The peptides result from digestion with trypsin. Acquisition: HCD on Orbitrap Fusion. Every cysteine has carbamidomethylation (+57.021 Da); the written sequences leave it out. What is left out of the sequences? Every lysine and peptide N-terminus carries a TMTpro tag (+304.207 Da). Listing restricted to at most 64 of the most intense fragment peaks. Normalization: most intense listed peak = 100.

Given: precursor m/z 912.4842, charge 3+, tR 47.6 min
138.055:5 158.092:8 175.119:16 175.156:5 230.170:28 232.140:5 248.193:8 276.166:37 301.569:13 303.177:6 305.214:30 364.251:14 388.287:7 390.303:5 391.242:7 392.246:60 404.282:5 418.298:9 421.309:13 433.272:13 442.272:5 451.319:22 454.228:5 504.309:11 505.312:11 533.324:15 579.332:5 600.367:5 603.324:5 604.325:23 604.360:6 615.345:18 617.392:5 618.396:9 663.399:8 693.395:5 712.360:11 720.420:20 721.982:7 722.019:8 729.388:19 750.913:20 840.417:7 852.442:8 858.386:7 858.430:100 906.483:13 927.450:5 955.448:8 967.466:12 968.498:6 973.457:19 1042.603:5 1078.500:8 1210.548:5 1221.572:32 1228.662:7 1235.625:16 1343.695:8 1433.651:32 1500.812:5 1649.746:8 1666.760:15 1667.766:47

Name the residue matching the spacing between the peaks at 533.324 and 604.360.
That is a gap of 71.036, so it matches alanine (A) (residue mass 71.037).

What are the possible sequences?
LDAYKADDPTMGEGPDK - 99%

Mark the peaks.
y1 at 451.32, y3 at 663.40, y4 at 720.42, y6 at 906.48, y9 at 1235.63, b1 at 418.30, b2 at 533.32, b3 at 604.36, b5^2 at 600.37, b7^2 at 693.40, b8 at 1500.81, b8^2 at 750.91, a1 at 390.30, tag ion at 305.21

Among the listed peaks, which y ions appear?
y1, y3, y4, y6 and y9.

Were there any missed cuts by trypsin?
1, C-terminal to K5.

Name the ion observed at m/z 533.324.
At m/z 533.324 the ion is b2, which denotes the first 2 residues (LD), charge 1+.

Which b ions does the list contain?
b1, b2, b3, b5, b7 and b8.